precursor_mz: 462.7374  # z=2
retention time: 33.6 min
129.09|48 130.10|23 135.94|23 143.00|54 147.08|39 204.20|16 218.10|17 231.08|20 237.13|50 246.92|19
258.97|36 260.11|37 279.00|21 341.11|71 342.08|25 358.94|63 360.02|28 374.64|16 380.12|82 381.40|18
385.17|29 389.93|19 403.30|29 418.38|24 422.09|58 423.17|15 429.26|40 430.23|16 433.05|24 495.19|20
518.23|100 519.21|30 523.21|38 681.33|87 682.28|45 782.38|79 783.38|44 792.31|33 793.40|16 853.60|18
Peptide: AATYEEIK
Estimated confidence: confident, 99%
PTMs: none
Molecular formula: C41H65N9O15
Calculated mass: 923.4600 Da
Mass error: +0.3 ppm
Share of listed intensity explained: 46%
Observed mass: 923.460 Da
Residues the ladder does not order: none
Ions assigned: {"y1-H2O": 129.09, "immonium Y": 135.94, "b2": 143.00, "y1": 147.08, "y2": 260.11, "y5(2+)": 341.11, "y7-H2O(2+)": 418.38, "y4": 518.23, "y4 iso1": 519.21, "y5": 681.33, "y5 iso1": 682.28, "y6": 782.38, "y6 iso1": 783.38}

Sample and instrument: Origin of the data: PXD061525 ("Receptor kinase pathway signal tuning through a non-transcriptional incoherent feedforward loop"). Sample source (organism): Arabidopsis thaliana. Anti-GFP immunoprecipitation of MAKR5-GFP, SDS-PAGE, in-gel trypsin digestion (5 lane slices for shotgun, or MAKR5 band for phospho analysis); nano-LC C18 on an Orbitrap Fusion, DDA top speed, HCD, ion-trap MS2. Sample conditions: treatment: CLE45 peptide; material: roots; dose: 20 nM; time: 3 h treatment; extract: anti-GFP immunoprecipitate, gel lane 15-250 kDa. Cleaved with trypsin. MS instrument: Orbitrap Fusion. Low-resolution MS/MS; allow 0.5 m/z on fragment masses.